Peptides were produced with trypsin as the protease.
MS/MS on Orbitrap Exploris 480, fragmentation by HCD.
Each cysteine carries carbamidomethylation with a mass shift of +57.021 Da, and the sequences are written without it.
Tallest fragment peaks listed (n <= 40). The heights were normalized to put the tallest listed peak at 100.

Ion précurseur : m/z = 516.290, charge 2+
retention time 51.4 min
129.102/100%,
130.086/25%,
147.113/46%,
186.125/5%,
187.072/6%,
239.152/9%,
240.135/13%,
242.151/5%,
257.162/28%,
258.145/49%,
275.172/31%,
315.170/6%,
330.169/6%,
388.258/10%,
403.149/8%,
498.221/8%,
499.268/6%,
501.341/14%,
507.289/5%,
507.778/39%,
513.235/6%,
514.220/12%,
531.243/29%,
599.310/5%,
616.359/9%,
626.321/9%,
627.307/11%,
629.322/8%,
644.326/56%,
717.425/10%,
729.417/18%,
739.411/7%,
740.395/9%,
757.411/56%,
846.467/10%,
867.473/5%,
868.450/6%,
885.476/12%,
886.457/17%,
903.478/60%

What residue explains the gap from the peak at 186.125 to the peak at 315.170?
They sit 129.045 apart, and that matches glutamate (E) (residue mass 129.043).

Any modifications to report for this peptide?
No, none to report.

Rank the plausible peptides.
KGETDLIQK (99%)

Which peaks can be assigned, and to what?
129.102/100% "y1-H2O",
130.086/25% "y1-NH3",
147.113/46% "y1",
186.125/5% "b2",
187.072/6% "int GE",
239.152/9% "?",
240.135/13% "?",
242.151/5% "int IQ",
257.162/28% "y2-H2O",
258.145/49% "y2-NH3",
275.172/31% "y2",
315.170/6% "b3",
330.169/6% "int TDL",
388.258/10% "y3",
403.149/8% "int GETD",
498.221/8% "?",
499.268/6% "?",
501.341/14% "y4",
507.289/5% "prec-H2O++",
507.778/39% "prec-NH3++",
513.235/6% "b5-H2O",
514.220/12% "b5-NH3",
531.243/29% "b5",
599.310/5% "?",
616.359/9% "y5",
626.321/9% "b6-H2O",
627.307/11% "b6-NH3",
629.322/8% "?",
644.326/56% "b6",
717.425/10% "y6",
729.417/18% "a7",
739.411/7% "b7-H2O",
740.395/9% "b7-NH3",
757.411/56% "b7",
846.467/10% "y7",
867.473/5% "b8-H2O",
868.450/6% "b8-NH3",
885.476/12% "b8",
886.457/17% "y8-NH3",
903.478/60% "y8"

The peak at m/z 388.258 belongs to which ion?
m/z 388.258 is labelled y3, which refers to the last 3 residues (IQK), charge 1+.

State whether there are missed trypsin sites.
After K1; 1 in total.